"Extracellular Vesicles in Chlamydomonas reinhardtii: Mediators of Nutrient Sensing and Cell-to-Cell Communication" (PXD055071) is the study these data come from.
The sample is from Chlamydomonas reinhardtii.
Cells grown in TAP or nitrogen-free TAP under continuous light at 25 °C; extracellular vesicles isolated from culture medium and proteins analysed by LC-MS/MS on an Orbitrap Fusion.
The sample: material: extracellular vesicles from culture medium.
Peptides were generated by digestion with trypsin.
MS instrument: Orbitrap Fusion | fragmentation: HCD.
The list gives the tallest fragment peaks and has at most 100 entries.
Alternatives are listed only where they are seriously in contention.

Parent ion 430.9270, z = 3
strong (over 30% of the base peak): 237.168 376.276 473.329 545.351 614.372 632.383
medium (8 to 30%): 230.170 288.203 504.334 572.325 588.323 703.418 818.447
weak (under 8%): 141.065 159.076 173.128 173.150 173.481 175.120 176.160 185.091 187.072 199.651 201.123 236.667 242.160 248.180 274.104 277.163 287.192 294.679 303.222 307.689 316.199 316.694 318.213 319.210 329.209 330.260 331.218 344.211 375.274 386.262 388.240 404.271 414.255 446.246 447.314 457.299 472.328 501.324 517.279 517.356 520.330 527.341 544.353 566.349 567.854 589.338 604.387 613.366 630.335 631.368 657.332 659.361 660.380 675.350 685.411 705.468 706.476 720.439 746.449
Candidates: {"(tmt)-TTLSADPK(tmt)": "98%"}
Modified residues: a TMT 6/10/11-plex tag on the N-terminus and a TMT 6/10/11-plex tag on K8
Formula: C51[13C]8H101N11[15N]2O18
Bond coverage: 6 of 7
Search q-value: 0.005
Organism: Chlamydomonas reinhardtii
Precursor neutral mass: 1289.759 Da
Stretches of unproven order: T2-L3
Fragment matches:
  376.276 y1
  473.329 y2
  237.168 y2^2+
  294.679 y3^2+
  331.218 b1
  545.351 b3
  632.383 b4
  703.418 b5
  818.447 b6
  414.255 b2-H2O
  527.341 b3-H2O
  614.372 b4-H2O
  685.411 b5-H2O
  303.222 a1
  404.271 a2
  517.356 a3
  604.387 a4
  141.065 int. SA-H2O
  159.076 int. SA
  173.128 int. LS-CO
  187.072 int. AD
  201.123 int. LS
  274.104 int. SAD
  230.170 intact tag